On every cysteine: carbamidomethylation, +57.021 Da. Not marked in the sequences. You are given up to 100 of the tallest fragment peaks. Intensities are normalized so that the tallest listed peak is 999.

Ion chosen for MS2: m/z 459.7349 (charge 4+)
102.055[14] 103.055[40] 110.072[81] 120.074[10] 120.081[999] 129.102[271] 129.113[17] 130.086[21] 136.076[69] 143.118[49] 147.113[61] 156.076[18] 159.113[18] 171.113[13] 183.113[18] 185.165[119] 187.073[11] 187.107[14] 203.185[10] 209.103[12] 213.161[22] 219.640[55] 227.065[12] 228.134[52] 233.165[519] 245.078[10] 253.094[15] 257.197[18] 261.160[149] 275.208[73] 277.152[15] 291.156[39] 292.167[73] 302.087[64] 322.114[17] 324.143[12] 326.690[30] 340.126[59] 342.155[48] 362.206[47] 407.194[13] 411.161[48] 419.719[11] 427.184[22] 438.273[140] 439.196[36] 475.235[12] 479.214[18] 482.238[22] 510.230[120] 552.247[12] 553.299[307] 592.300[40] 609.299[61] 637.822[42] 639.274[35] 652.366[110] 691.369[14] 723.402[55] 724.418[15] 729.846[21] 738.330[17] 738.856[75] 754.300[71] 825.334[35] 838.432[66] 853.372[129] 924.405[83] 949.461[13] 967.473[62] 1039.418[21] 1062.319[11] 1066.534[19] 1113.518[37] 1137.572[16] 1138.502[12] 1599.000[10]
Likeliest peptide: FLVSDHAVEDAVDYKK, probability 99%
Precursor mass error: +0.2 ppm
Explained intensity: 79%
Neutral mass: 1834.910 Da
What each peak is:
m/z 102.055: imm E
m/z 110.072: imm H
m/z 120.081: imm F
m/z 129.102: y1-18
m/z 130.086: y1-17
m/z 136.076: imm Y
m/z 143.118: AV-28 internal
m/z 147.113: y1
m/z 159.113: VS-28 internal
m/z 171.113: AV internal
m/z 185.165: LV-28 internal
m/z 187.073: DA internal
m/z 187.107: VS internal
m/z 209.103: HA internal
m/z 213.161: LV internal
m/z 219.640: y3^2
m/z 227.065: ED-18 internal
m/z 233.165: a2
m/z 245.078: ED internal
m/z 253.094: DH internal
m/z 257.197: y2-18
m/z 261.160: b2
m/z 275.208: y2
m/z 277.152: y4^2
m/z 292.167: YK internal
m/z 322.114: SDH-18 internal
m/z 326.690: y5^2
m/z 340.126: SDH internal
m/z 362.206: y6^2
m/z 407.194: DYK internal
m/z 411.161: SDHA internal
m/z 419.719: y7^2
m/z 438.273: y3
m/z 439.196: VSDH internal
m/z 475.235: y8-18^2
m/z 553.299: y4
m/z 637.822: y11^2
m/z 652.366: y5
m/z 723.402: y6
m/z 729.846: y13-18^2
m/z 738.856: y13^2
m/z 838.432: y7
m/z 949.461: y8-18
m/z 967.473: y8
m/z 1066.534: y9
m/z 1113.518: b10
m/z 1137.572: y10

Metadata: The sample analysed here came from Arabidopsis thaliana. Enzyme: trypsin. Mass spectrometer: Q Exactive HF. Fragmentation method: HCD.